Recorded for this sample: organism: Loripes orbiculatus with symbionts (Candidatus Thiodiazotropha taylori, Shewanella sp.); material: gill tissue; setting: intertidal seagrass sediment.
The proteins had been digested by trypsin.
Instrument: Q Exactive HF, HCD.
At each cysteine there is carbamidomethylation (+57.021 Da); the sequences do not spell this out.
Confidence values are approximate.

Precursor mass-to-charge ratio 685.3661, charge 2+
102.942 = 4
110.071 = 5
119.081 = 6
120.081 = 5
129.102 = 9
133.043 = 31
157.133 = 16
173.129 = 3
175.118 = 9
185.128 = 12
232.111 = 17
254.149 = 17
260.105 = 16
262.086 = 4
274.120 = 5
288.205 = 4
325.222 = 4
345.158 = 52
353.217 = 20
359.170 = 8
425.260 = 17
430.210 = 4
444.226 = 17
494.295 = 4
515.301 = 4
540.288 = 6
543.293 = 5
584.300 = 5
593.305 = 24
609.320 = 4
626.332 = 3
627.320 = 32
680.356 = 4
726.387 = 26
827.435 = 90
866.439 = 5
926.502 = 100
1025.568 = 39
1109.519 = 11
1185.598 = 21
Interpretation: ALCVVTVSDHIR
Chance of being right: 0.99
PTMs: only the fixed ones
Formula: C58H100N18O18S
Theoretical neutral mass: 1368.7184 Da
Precursor mass error: -0.5 ppm
Bonds covered: 10 of 11
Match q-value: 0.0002
Order not shown by the fragments: A1-L2
Assignments: 110.071 [imm(H)], 133.043 [imm(C(cam))], 157.133 [a2], 175.118 [y1], 185.128 [b2], 232.111 [int CV-28], 260.105 [int CV], 274.120 [int LC], 288.205 [y2], 345.158 [b3], 359.170 [int CVV], 425.260 [y3], 444.226 [b4], 515.301 [a5], 540.288 [y4], 543.293 [b5], 584.300 [y10-18^2+], 593.305 [y10^2+], 626.332 [b6-18], 627.320 [y5], 726.387 [y6], 827.435 [y7], 926.502 [y8], 1025.568 [y9], 1185.598 [y10]